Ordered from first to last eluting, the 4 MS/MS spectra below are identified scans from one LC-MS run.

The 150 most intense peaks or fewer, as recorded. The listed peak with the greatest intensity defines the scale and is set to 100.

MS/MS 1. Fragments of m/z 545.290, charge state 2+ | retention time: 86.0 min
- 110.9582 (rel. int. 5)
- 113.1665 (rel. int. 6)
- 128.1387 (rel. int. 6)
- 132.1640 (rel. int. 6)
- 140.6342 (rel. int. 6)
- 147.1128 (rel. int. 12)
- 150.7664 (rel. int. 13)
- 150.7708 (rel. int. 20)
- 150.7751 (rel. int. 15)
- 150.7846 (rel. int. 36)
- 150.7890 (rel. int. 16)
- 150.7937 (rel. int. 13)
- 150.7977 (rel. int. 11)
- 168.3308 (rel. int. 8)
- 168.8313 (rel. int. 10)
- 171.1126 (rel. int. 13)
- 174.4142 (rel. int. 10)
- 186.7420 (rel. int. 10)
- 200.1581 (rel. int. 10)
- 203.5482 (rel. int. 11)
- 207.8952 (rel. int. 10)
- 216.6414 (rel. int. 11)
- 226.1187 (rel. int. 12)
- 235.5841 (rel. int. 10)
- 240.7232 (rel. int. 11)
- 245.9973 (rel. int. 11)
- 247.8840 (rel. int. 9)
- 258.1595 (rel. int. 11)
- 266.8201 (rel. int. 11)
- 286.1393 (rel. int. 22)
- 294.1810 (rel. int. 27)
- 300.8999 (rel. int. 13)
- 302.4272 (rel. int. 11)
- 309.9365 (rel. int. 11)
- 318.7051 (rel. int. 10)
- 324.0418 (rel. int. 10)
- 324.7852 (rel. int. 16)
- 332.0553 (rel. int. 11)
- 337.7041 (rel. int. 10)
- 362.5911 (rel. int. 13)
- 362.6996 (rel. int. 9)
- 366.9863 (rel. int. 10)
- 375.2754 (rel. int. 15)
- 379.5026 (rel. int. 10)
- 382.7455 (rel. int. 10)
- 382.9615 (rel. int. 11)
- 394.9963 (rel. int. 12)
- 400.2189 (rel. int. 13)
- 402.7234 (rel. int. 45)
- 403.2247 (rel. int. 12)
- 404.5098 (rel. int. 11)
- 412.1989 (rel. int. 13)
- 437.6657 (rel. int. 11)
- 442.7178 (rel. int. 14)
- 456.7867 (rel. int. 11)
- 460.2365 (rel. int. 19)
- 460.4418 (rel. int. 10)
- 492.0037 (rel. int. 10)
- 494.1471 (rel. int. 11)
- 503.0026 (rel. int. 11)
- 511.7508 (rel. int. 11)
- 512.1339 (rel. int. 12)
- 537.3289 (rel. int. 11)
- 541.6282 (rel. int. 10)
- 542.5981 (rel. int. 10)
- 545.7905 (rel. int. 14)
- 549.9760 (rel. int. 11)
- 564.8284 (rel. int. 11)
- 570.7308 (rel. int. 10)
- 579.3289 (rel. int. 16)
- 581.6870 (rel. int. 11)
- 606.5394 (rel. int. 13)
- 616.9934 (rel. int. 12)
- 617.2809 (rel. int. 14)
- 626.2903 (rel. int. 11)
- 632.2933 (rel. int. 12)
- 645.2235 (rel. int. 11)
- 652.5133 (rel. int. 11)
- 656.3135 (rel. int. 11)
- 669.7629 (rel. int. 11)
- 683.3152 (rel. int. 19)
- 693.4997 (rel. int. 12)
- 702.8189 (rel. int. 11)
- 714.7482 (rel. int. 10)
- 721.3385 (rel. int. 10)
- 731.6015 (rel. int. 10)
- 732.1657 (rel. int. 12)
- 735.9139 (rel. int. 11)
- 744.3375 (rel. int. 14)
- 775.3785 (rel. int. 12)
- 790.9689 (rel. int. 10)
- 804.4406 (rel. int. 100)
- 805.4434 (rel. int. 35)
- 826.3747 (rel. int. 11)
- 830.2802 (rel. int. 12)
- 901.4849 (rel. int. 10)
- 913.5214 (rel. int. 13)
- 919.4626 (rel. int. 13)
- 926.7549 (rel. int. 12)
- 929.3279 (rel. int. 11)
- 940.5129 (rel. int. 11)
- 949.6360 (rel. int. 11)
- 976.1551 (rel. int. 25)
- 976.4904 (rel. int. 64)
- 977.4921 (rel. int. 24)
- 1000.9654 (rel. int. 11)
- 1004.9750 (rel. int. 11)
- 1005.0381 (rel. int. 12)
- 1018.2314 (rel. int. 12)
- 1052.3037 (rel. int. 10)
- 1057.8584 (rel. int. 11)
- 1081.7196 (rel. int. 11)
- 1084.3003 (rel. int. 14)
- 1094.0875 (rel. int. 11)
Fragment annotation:
- 147.1128: y1
- 294.1810: y2
- 579.3289: y4
- 804.4406: y6
- 402.7234: y6 2+
- 919.4626: y7
- 460.2365: y7 2+
- 976.4904: y8
- 171.1126: b2
- 286.1393: b3
- 412.1989: internal PQW
- 403.2247: y6 2+ isotope
- 805.4434: y6 isotope
- 977.4921: y8 isotope
Leading candidate: IGDPQWVFK
Reliability: 99%
Stretches of unproven order: P4-Q5, W6-V7

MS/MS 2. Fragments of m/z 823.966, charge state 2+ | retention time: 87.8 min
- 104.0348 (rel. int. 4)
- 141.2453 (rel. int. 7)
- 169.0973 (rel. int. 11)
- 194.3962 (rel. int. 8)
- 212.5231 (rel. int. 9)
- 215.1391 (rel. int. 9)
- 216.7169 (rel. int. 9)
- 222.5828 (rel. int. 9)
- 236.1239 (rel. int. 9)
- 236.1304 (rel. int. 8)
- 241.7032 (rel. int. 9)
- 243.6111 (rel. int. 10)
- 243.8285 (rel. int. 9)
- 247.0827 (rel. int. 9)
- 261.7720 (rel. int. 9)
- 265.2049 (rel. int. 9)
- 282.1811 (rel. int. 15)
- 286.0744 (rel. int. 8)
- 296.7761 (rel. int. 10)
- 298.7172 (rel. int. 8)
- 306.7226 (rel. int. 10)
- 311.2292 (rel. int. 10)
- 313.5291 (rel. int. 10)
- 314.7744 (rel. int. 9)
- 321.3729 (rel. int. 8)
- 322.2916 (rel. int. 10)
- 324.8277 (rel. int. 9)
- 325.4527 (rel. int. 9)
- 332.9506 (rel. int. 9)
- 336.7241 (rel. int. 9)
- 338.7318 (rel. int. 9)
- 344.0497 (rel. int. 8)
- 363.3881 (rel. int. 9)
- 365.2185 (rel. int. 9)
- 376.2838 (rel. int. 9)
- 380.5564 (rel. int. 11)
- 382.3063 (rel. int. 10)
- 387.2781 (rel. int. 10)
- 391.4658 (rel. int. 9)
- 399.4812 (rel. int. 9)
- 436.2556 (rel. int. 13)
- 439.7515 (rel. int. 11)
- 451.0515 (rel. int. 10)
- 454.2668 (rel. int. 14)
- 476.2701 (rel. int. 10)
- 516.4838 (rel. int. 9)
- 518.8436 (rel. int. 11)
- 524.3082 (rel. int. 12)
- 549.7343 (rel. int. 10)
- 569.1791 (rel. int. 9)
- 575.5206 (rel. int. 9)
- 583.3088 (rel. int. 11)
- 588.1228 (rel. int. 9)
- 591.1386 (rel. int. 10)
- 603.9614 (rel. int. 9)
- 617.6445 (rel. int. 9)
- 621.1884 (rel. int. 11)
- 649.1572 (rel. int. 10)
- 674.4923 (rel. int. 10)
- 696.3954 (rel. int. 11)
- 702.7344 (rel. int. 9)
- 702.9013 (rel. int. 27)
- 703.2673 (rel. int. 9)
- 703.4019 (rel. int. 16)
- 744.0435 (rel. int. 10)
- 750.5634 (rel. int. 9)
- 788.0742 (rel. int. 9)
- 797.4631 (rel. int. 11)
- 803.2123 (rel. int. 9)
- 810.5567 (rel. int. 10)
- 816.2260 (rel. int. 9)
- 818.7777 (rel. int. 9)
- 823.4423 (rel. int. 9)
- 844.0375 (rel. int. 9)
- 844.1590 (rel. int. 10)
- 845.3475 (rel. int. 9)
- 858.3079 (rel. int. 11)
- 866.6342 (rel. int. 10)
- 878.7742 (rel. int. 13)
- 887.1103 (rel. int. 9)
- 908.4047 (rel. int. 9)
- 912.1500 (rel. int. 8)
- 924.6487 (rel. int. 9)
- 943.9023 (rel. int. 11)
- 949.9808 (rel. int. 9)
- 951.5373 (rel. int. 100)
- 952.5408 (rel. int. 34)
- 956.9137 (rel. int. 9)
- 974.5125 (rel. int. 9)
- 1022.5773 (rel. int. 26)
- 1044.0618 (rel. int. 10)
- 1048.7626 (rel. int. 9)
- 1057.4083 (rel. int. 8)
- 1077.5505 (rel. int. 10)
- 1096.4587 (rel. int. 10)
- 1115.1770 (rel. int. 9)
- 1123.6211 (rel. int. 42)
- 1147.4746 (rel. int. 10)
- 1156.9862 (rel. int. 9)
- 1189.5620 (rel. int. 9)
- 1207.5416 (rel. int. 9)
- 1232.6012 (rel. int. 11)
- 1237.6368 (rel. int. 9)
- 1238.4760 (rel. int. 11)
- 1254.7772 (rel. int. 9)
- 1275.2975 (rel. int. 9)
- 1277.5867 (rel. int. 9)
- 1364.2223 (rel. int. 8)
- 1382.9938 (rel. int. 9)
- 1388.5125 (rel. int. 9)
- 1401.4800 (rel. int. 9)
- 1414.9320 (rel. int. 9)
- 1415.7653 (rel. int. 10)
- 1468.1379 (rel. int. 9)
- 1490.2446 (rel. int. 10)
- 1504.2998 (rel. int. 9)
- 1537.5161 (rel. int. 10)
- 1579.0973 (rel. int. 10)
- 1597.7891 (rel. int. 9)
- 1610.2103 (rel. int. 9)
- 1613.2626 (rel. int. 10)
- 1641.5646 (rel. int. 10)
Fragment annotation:
- 797.4631: y7
- 951.5373: y9
- 476.2701: y9 2+
- 1022.5773: y10
- 1123.6211: y11
- 702.9013: y14 2+
- 524.3082: b5
- 696.3954: b7
- 215.1391: a2
- 282.1811: internal LPA
- 454.2668: internal PALTA
- 703.4019: y14 2+ isotope
- 952.5408: y9 isotope
Leading candidate: ELPALTAPGPGQVQLR
Reliability: 90%
Stretches of unproven order: E1-L2, P3-L5, P8-G9, P10-R16

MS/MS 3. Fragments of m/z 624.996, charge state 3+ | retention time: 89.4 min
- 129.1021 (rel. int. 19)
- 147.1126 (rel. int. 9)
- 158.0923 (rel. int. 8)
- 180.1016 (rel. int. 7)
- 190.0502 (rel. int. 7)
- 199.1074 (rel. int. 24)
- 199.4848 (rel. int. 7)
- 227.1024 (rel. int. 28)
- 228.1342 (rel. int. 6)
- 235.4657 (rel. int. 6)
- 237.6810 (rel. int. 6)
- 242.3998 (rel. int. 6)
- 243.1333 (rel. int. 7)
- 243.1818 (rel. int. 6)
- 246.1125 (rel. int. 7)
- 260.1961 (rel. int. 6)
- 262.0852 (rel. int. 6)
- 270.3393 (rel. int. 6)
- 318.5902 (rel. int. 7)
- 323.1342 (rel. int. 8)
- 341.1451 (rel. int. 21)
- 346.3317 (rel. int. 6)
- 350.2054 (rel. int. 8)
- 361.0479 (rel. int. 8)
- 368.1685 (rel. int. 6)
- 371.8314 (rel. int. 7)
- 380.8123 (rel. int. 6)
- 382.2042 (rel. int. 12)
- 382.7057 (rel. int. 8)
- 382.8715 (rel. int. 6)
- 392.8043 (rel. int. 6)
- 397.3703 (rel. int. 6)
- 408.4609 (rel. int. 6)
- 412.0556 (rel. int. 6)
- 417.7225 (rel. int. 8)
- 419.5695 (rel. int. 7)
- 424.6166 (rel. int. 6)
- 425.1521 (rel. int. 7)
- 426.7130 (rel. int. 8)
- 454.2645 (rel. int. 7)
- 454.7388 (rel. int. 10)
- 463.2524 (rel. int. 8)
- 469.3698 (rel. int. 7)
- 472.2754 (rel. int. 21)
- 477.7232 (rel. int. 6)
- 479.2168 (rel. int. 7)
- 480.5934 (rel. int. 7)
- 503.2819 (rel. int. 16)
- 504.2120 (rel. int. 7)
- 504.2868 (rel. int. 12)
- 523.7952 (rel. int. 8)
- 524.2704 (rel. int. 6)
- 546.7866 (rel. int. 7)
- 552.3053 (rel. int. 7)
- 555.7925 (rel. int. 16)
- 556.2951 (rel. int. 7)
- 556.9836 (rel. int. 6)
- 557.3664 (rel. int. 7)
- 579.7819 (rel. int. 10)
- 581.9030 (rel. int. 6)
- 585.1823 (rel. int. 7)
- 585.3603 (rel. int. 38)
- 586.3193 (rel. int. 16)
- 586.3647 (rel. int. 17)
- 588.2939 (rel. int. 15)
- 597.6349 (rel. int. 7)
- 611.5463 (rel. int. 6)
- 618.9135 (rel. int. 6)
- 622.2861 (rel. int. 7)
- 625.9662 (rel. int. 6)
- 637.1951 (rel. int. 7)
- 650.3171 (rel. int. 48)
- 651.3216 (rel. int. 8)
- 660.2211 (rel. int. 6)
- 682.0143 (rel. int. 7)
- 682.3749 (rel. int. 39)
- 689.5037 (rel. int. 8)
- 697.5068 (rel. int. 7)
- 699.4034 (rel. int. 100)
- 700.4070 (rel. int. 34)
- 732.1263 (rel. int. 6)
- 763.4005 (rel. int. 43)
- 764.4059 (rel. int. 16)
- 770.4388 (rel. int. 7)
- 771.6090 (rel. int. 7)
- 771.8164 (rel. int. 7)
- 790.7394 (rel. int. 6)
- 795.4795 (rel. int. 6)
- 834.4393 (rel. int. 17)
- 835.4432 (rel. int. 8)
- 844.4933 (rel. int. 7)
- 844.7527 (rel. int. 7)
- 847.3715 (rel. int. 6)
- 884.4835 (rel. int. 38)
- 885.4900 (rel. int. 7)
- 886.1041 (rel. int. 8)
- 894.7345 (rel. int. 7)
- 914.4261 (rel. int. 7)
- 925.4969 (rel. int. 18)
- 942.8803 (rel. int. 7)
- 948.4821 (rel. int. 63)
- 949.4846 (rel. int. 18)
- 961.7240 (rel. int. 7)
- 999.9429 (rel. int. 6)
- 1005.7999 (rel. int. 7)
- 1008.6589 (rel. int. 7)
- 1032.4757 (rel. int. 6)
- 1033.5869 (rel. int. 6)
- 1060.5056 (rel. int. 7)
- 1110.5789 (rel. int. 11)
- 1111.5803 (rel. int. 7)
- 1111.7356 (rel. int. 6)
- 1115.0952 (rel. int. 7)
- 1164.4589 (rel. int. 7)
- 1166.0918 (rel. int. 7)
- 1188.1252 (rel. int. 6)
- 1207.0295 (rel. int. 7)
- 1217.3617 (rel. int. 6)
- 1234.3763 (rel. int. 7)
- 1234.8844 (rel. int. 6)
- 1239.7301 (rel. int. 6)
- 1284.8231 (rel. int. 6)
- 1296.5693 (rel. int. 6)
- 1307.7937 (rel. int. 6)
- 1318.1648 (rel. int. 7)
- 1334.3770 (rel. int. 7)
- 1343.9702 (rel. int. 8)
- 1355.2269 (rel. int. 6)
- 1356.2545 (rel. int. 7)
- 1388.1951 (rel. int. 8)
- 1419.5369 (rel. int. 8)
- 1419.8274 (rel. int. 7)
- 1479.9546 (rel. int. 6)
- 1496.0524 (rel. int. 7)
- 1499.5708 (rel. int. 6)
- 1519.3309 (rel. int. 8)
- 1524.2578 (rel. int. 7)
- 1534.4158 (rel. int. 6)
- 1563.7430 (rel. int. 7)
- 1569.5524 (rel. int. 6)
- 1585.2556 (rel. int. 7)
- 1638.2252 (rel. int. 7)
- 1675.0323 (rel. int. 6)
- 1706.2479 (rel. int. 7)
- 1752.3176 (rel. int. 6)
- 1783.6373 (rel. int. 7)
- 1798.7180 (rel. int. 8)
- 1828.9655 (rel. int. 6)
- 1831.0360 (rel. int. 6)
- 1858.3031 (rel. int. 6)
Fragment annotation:
- 147.1126: y1
- 260.1961: y2
- 503.2819: y4
- 650.3171: y5
- 763.4005: y6
- 382.2042: y6 2+
- 834.4393: y7
- 417.7225: y7 2+
- 948.4821: y8
- 472.2754: b4
- 585.3603: b5
- 699.4034: b6
- 350.2054: b6 2+
- 925.4969: b8
- 463.2524: b8 2+
- 1110.5789: b10
- 555.7925: b10 2+
- 129.1021: y1-H2O
- 586.3193: y5-CH4SO
- 770.4388: y7-CH4SO
- 884.4835: y8-CH4SO
- 1060.5056: y9-NH3
- 454.2645: b4-H2O
- 682.3749: b6-NH3
- 454.7388: b8-NH3 2+
- 546.7866: b10-H2O 2+
- 557.3664: a5
- 199.1074: internal PE-CO
- 227.1024: internal PE
- 228.1342: internal IN
- 243.1333: internal LE
- 262.0852: internal M[Oxidation]N
- 323.1342: internal NPE-H2O
- 341.1451: internal NPE
- 504.2120: internal IM[Oxidation]NE
- 382.7057: y6 2+ isotope
- 556.2951: b10 2+ isotope
- 586.3647: b5 isotope
- 651.3216: y5 isotope
- 700.4070: b6 isotope
- 764.4059: y6 isotope
- 835.4432: y7 isotope
- 885.4900: y8-CH4SO isotope
- 949.4846: y8 isotope
- 1111.5803: b10 isotope
Leading candidate: KTLEINPENAIM[Oxidation]NELK
Reliability: 99%
Stretches of unproven order: K1-E4, P7-E8, N13-E14

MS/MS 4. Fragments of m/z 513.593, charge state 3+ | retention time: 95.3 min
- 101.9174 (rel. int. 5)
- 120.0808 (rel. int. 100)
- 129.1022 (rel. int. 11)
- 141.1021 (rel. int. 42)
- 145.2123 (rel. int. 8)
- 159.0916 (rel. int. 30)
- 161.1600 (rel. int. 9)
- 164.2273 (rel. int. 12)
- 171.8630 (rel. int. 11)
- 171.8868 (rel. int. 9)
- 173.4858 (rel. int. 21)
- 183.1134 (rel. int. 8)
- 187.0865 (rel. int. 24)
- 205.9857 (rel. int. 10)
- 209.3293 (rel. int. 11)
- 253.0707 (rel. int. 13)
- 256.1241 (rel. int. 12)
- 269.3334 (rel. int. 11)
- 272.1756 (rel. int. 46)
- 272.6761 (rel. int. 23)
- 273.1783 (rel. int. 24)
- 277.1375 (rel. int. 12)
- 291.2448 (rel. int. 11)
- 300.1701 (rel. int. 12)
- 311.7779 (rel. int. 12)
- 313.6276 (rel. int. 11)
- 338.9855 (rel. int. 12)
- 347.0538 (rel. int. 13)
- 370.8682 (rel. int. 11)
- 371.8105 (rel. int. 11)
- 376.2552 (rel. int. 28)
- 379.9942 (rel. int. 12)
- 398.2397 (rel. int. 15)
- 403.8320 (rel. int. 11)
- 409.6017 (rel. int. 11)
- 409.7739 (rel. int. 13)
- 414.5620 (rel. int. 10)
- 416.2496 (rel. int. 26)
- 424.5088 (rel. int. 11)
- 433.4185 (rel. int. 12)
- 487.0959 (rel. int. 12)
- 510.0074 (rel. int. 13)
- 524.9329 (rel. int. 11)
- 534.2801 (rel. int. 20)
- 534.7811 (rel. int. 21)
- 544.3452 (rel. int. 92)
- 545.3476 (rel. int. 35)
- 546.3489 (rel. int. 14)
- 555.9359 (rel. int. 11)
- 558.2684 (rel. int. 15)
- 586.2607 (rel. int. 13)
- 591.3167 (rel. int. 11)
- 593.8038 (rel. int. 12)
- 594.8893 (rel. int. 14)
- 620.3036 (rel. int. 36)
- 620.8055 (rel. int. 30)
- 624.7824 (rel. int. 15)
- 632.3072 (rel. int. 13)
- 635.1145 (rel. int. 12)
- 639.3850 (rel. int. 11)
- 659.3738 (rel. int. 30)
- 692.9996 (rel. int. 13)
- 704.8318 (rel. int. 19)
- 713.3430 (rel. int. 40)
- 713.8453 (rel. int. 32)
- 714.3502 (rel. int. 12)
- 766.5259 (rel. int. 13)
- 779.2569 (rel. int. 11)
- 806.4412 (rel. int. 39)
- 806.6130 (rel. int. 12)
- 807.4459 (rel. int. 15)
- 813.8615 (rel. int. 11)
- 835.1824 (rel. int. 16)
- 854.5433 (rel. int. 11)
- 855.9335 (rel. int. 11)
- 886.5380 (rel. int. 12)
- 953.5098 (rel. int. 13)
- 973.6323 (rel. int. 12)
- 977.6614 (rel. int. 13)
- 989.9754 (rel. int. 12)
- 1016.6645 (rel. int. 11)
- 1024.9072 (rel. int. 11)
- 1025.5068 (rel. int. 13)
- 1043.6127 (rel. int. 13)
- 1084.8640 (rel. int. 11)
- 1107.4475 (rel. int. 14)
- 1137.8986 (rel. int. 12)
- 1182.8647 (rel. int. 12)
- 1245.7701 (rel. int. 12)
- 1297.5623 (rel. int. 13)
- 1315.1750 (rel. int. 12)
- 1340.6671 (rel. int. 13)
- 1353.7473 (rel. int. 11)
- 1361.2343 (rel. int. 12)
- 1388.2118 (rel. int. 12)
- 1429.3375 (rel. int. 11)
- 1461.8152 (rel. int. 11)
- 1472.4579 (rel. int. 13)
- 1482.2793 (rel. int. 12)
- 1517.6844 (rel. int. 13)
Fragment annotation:
- 376.2552: y3
- 544.3452: y5
- 659.3738: y6
- 806.4412: y7
- 953.5098: y8
- 534.2801: y9 2+
- 620.3036: y11 2+
- 713.3430: y12 2+
- 300.1701: b2
- 586.2607: b5
- 129.1022: y1-H2O
- 704.8318: y12-NH3 2+
- 272.1756: a2
- 558.2684: a5
- 398.2397: internal PATK
- 120.0808: immonium F
- 159.0916: immonium W
- 534.7811: y9 2+ isotope
- 545.3476: y5 isotope
- 546.3489: y5 2nd isotope
- 620.8055: y11 2+ isotope
- 713.8453: y12 2+ isotope
- 714.3502: y12 2+ 2nd isotope
- 807.4459: y7 isotope
Leading candidate: LWGDNFFDPATKK
Reliability: 99%
Stretches of unproven order: G3-D4, P9-A10, T11-K13

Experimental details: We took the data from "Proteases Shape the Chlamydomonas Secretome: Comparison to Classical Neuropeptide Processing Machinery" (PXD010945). Derived from Chlamydomonas reinhardtii. Soluble secretome of mating Chlamydomonas reinhardtii gametes (plus and minus mixed) was analysed to find proteases and cleaved extracellular matrix proteins such as pherophorins. Proteins were fractionated by SDS-PAGE gel slices and identified by LC-MS/MS. Runs are replicate secretome preparations without a comparison between conditions. Sample details: material: soluble secretome of mating gametes; extract: SDS-PAGE gel slice, tryptic digest. enzyme=trypsin. Tandem mass spectra were obtained on Orbitrap Fusion.